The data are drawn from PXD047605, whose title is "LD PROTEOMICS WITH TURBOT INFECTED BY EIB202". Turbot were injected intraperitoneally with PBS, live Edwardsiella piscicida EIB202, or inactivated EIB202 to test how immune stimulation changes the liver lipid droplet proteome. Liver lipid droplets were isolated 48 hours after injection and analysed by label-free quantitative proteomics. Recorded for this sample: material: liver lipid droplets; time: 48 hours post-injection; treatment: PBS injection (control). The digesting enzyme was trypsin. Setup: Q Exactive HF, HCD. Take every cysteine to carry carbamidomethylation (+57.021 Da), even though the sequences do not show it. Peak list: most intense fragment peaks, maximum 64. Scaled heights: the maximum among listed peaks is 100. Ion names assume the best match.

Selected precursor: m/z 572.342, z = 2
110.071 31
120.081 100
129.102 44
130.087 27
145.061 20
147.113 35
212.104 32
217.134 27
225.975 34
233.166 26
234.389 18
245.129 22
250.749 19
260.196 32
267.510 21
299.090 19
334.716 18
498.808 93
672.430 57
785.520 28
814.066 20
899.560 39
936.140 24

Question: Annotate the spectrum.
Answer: y1 147.113 | y2 260.196 | y6 672.430 | y7 785.520 | y8 899.560 | y9^2+ 498.808 | b2 245.129 | y1-18 129.102 | y1-17 130.087 | a2 217.134 | PN internal 212.104 | immonium F 120.081

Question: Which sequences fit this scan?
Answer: FPNIGELILK, 99%

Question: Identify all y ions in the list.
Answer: y1, y2, y6, y7, y8 and y9.

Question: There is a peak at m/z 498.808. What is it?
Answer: Assignment for m/z 498.808: y9^2+, i.e. the last 9 residues (PNIGELILK), charge 2+.

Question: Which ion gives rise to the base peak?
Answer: The peak at m/z 120.081 is assigned to immonium F, which represents the immonium ion of phenylalanine.